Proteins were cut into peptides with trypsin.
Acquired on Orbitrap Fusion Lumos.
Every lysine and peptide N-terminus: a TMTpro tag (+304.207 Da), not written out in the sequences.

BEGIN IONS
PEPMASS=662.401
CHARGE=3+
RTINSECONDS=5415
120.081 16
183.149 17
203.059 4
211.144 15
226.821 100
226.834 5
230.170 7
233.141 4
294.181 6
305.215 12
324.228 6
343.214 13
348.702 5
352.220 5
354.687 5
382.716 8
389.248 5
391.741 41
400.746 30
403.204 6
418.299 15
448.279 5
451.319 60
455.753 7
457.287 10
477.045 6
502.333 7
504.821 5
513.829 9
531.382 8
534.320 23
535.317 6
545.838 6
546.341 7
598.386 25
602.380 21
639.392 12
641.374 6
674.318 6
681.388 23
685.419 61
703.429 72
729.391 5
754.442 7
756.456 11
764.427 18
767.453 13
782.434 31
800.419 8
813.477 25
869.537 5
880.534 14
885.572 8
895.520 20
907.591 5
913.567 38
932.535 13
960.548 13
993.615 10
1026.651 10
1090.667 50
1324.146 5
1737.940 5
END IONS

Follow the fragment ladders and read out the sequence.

For precursor m/z 662.401 and charge 3+: neutral mass 1984.181 Da.

y-ion series, C-terminus onward, starting at 19.018 (water plus a proton):
y? 389.248: +370.230 = a gap, not read here
y? 502.333: +113.085 = L/I
y? 639.392: +137.059 = H
y? 767.453: +128.061 = Q
y? 880.534: +113.081 = L/I
y? 993.615: +113.081 = L/I
y? 1090.667: +97.052 = P
Whole peptide (MH+) minus the last y ion: 894.52 = a gap, not read here

b ladder as read from the N-terminus, with a proton (1.007) as the base:
b? 534.320: +533.313 = tentatively Q + T, after taking off the terminal +304.21, order unknown
b? 681.388: +147.068 = F
b? 782.434: +101.046 = T
b? 895.520: +113.086 = L/I

These steps get as far as {533.313}FTLPLLQHL{370.230}, leaving the gaps open. Mass does not tell L from I, so L stands for either.

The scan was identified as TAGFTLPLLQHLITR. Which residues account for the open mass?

533.313 = [TMTpro]-TAG (calculated 533.313)
370.230 = ITR (calculated 370.233)
The peptide's calculated mass is 1984.179 Da.

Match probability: 0.99
Fragment assignments: immonium F (120.081), intact tag (305.215), internal-LPL (324.228), y3 (389.248), y4 (502.333), b3 (534.320), y9++ (545.838), y9++ iso1 (546.341), y10++ (602.380), y5 (639.392), b4 (681.388), a5 (754.442), b5-H2O (764.427), y6 (767.453), b5 (782.434), y7 (880.534), b6 (895.520), y8 (993.615), y9 (1090.667)
Probably co-isolated: SPLTPIIFGASFK [z=3] - y1 (451.319), y2 (598.386), y3 (685.419), b4 (703.429), y4 (756.456), y5 (813.477), b6 (913.567), y6 (960.548), b7 (1026.651)